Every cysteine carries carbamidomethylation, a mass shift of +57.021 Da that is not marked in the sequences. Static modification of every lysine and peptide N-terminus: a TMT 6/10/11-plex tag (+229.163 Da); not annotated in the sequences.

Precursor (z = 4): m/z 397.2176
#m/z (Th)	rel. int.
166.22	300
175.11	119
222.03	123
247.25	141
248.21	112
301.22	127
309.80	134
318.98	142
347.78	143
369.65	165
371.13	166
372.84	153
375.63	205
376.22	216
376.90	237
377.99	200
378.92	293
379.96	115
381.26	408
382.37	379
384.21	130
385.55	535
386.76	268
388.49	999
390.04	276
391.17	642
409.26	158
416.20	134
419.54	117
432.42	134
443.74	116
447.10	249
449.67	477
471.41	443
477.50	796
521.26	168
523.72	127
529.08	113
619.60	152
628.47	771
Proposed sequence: GRYPNHSVDRR (prob. 95%)
Modifications: only the fixed ones | Formula: C64[13C]4H109N24[15N]O19 | Theoretical neutral mass: 1584.8436 Da | Intensity explained: 27% | Bond coverage: 5 of 10 | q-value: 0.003 | Organism: Mus musculus | Order not shown by the fragments: G1-N5, H6-S7
Ions assigned: 628.47 b9++ | 385.55 y6++ | 471.41 b10+++ | 381.26 b8+++ | 166.22 y2++ | 521.26 b7++ | 409.26 b5++ | 175.11 y1

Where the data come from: Biological source: Mus musculus. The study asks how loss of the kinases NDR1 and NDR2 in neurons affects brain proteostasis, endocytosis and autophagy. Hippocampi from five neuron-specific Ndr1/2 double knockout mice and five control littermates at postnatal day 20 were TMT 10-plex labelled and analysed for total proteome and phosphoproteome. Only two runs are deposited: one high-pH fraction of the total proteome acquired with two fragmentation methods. Conditions of this sample: strain: C57BL/6J background; material: hippocampus; time: postnatal day 20; extract: total proteome (phospho-enrichment flow-through), high-pH reversed-phase fraction; tmt mix: 5 control and 5 Ndr1/2 double knockout hippocampi; fraction: high-pH fraction 4. Protease for the digest: trypsin. Tandem mass spectra were obtained on Orbitrap Eclipse by means of CID fragmentation. Fragment m/z values are accurate only to about 0.5.